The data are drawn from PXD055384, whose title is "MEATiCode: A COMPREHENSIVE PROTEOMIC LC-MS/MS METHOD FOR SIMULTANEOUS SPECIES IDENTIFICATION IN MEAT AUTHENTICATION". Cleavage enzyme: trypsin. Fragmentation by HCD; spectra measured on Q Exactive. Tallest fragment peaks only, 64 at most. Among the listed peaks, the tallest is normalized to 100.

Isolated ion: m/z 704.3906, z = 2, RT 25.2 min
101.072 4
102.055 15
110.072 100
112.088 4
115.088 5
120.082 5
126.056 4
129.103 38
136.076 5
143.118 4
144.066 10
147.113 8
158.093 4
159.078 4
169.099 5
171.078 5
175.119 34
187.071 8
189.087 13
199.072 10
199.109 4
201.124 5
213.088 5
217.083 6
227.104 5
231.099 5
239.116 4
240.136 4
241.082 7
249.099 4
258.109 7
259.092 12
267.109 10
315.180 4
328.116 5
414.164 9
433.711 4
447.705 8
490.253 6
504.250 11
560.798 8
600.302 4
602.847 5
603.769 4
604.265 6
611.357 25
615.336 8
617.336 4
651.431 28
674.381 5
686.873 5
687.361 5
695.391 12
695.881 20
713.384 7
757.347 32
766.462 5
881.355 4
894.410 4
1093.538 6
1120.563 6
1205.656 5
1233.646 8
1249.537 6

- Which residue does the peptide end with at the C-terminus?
  Arginine, written R.

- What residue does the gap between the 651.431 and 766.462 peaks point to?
  The gap is 115.031, which matches aspartate (D), residue mass 115.027.

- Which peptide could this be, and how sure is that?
  1) GEAVREDHLLLR | 99%

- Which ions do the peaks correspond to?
  - y(1), 175.119
- y(5), 651.431
- y(6), 766.462
- y(10)++, 611.357
- b(2), 187.071
- b(3), 258.109
- b(7), 757.347
- b(8), 894.410
- b(8)++, 447.705
- b(9)++, 504.250
- b(10), 1120.563
- b(10)++, 560.798
- b(11), 1233.646
- b(11)++, 617.336
- y(1)-NH3, 158.093
- y(10)-NH3++, 602.847
- a(2), 159.078
- prec-H2O++, 695.391
- prec-NH3++, 695.881
- Imm-E, 102.055
- Imm-H, 110.072
- Imm-R-NH3, 112.088

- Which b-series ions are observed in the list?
  b2, b3, b7, b8, b9, b10 and b11.

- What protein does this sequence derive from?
  Titin (A0A8V0ZUU8, Gallus gallus), residues 832 to 843 (not unique: other genes encoding it, 12).